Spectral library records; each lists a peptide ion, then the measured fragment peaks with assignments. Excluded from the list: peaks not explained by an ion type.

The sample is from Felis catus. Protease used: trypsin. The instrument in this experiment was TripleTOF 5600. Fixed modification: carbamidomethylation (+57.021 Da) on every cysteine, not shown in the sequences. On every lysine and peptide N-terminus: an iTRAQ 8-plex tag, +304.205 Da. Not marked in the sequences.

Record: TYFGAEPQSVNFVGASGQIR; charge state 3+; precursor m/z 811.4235
175.119(18) y1
186.086(4) int(GQ)
198.087(5) int(QS-18)
198.126(5) int(PQ-28)
216.100(4) int(QS)
226.119(22) int(PQ)
234.123(9) int(NF-28)
262.120(7) int(NF)
271.178(6) y2-17
273.118(7) int(SGQ)
288.205(4) y2
295.141(30) int(PQS-18)
305.211(5) whole tag
313.154(16) int(PQS)
406.257(15) b1
473.284(8) y4
541.330(6) a2
551.318(8) b2-18
560.305(10) y5
569.327(25) b2
631.353(10) y6
673.339(5) y13-17^2
688.376(92) y7
688.406(18) a3
716.393(20) b3
773.415(33) b4
787.444(40) y8
844.456(41) b5
934.521(20) y9
945.502(10) a6
973.493(100) b6
1048.553(28) y10
1147.636(7) y11
1198.627(5) b8
1234.668(10) y12
1267.628(5) b9-18
Conf.: firm, 99%

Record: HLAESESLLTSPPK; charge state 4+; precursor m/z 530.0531
110.070(24) imm(H)
304.116(13) int(SES)
313.700(16) b3^2
421.739(13) b5^2
442.263(51) b1
451.318(100) y1
477.253(13) b6-18^2
548.375(39) y2
555.353(31) b2
626.387(28) b3
755.438(15) b4
824.447(16) b5-18
971.500(16) b6
1040.519(57) b7-18
Conf.: firm, 99%

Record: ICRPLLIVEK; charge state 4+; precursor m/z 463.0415
305.212(99) whole tag
416.250(27) b4^2
418.296(52) b1
451.312(100) y1
578.332(33) b2
580.372(43) y2
717.396(40) b3-17
944.561(73) b5
1057.642(77) b6
1170.749(37) b7
Conf.: firm, 99%

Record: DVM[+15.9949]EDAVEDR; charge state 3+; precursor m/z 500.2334
175.118(22) y1
273.122(6) y2-17
290.148(16) y2
316.116(4) int(EDA)
419.183(10) y3
420.239(100) b1
491.318(9) a2
519.313(34) b2
589.300(18) y5
704.333(11) y6
815.338(4) y7-18
833.353(8) y7
Conf.: firm, 99%

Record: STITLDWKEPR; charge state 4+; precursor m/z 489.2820
159.093(37) imm(W)
175.119(73) y1
272.169(100) y2
305.213(64) whole tag
465.292(29) a2
493.297(37) b2
588.372(18) b3-18
689.413(21) b4-18
1019.605(26) y5
1134.613(44) y6
Conf.: firm, 99%

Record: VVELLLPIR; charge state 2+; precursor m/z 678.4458
175.119(10) y1
305.209(7) whole tag
368.229(15) y3-17
376.283(5) a1
385.252(11) y3
404.279(26) b1
481.314(2) y4-17
498.335(4) y4
611.428(7) y5
632.380(8) b3
724.498(12) y6
745.474(9) b4
853.566(9) y7
858.550(9) b5
952.619(45) y8
971.655(6) b6
1355.886(100) precursor
Conf.: firm, 99%